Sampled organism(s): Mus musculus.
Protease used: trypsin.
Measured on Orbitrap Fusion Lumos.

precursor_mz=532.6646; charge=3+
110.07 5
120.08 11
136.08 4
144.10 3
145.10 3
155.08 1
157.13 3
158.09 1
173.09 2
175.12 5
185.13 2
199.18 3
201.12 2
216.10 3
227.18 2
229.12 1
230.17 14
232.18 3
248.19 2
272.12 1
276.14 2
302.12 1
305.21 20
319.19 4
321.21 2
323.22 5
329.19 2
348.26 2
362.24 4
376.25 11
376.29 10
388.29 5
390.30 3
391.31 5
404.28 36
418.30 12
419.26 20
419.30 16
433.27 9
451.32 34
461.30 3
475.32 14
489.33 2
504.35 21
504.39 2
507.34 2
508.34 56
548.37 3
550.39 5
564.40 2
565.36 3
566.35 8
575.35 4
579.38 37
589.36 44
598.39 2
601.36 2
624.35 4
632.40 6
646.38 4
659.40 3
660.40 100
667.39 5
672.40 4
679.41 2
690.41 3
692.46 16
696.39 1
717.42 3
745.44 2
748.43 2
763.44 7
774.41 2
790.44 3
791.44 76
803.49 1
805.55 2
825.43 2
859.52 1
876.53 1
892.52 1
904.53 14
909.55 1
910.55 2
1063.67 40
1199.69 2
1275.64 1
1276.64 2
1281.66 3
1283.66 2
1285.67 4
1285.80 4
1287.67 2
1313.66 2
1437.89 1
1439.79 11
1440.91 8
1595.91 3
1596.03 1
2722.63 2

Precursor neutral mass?
1594.972 Da; that is (m/z − 1.00728) times 3.

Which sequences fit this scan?
[TMTpro]-AVNAMILAGK[TMTpro] (confidence 0.99)

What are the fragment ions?
157.13	internal-LA-CO
185.13	internal-LA
199.18	internal-IL-CO
227.18	internal-IL
305.21	cleaved tag
348.26	a1
376.25	b1
451.32	y1
475.32	b2
508.34	y2
579.38	y3
589.36	b3
632.40	a4
660.40	b4
692.46	y4
763.44	a5
774.41	b5-NH3
791.44	b5
805.55	y5
876.53	a6
904.53	b6

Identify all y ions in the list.
y1, y2, y3, y4 and y5.

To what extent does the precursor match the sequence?
Expected m/z 532.6648; deviation -0.4 ppm.

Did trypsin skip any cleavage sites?
No site was missed.

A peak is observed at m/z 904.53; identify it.
Ion: b6. m/z: 904.53. Corresponds to the first 6 residues (AVNAMI), charge 1+.